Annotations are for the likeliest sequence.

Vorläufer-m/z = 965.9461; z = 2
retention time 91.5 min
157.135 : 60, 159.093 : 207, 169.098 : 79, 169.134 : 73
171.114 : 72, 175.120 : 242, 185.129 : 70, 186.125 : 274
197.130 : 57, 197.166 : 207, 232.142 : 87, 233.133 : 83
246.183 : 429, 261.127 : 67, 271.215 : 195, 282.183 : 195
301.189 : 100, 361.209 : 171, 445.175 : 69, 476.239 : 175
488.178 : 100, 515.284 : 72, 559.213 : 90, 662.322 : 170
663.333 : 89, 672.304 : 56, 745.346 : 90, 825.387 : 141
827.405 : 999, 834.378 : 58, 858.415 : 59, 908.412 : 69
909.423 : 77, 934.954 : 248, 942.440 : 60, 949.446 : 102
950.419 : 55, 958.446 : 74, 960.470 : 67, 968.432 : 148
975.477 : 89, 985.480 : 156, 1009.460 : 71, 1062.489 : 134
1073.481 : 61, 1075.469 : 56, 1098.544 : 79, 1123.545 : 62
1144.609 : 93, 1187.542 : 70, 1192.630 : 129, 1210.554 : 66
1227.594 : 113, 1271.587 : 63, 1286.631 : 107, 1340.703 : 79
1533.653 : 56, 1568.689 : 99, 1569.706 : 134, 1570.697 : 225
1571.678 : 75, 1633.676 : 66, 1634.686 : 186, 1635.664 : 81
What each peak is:
mz,ion
159.093,imm. W
246.183,y_2
271.215,a_2
282.183,b_2-NH3
361.209,y_3
476.239,y_4
515.284,b_4
662.322,y_5
745.346,b_6
825.387,y_6
858.415,b_7
942.440,b_8-NH3
1073.481,y_8
1568.689,y_13-CH4SO
1570.697,b_12
Likeliest peptide: K[+57.0215]ITDDDLTM[+15.9949]YWDDVK (likely) / [+57.0215]-KITDDDLTM[+15.9949]YWDDVK (unlikely)
Precursor neutral mass: 1929.878 Da

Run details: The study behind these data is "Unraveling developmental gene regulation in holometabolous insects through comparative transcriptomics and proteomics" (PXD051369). The biological material was derived from Bombyx mori. Sample details: material: whole animal; time: egg, freshly laid (white); stage: egg. The protein sample was treated with trypsin for digestion. Measured on Orbitrap Exploris 480 (HCD).